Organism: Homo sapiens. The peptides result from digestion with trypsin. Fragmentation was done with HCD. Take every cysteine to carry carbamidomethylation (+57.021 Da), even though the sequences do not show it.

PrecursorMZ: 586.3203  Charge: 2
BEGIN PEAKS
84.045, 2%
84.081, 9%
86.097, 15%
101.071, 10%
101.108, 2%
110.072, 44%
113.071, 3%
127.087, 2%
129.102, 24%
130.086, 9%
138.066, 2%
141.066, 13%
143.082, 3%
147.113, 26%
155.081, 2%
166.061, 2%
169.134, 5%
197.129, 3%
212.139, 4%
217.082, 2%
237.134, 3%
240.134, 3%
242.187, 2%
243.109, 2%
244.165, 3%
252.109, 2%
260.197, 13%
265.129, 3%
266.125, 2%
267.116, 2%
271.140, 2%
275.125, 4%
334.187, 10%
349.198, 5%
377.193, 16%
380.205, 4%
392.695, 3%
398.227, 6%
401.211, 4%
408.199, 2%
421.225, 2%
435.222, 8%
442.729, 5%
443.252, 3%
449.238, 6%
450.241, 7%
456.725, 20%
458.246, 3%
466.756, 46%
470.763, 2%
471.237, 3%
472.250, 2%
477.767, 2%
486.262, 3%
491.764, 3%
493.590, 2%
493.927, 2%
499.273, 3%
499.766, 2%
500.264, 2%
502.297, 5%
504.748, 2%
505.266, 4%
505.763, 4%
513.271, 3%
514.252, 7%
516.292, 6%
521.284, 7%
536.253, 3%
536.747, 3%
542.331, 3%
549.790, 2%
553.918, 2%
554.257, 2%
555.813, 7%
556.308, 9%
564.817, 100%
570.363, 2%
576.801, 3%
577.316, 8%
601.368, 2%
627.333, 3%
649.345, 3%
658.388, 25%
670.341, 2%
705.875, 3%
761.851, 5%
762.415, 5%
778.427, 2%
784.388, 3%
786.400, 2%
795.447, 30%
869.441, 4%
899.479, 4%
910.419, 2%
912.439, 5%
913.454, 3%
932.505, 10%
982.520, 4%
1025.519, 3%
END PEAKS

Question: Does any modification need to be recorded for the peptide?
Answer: Yes. To be listed: carbamylation on the N-terminus.

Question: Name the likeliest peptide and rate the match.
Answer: (+43.01)-PVHHGVNQLK
Conf.: near certain

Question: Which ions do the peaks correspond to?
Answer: Q-NH3 immonium (84.045), K-NH3 immonium (84.081), L/I immonium (86.097), Q immonium (101.071), K immonium (101.108), H immonium (110.072), a1 (113.071), y1-H2O (129.102), y1-NH3 (130.086), b1 (141.066), y1 (147.113), a2 (212.139), internal-VH (237.134), b2 (240.134), y2-H2O (242.187), internal-NQ (243.109), y2 (260.197), internal-GVN (271.140), internal-HH (275.125), a3 (349.198), b3 (377.193), b7++ (392.695), y7++ (398.227), internal-HGVN (408.199), b8++ (456.725), y8-NH3++ (458.246), y8++ (466.756), y4 (502.297), b9++ (513.271), b4 (514.252), y9++ (516.292), prec-H2O++ (577.316), y5 (601.368), y6 (658.388), b6 (670.341), y7-NH3 (778.427), b7 (784.388), y7 (795.447), b8 (912.439), y8 (932.505), b9 (1025.519)

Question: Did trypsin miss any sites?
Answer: None.

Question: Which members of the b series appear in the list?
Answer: b1, b2, b3, b4, b6, b7, b8 and b9.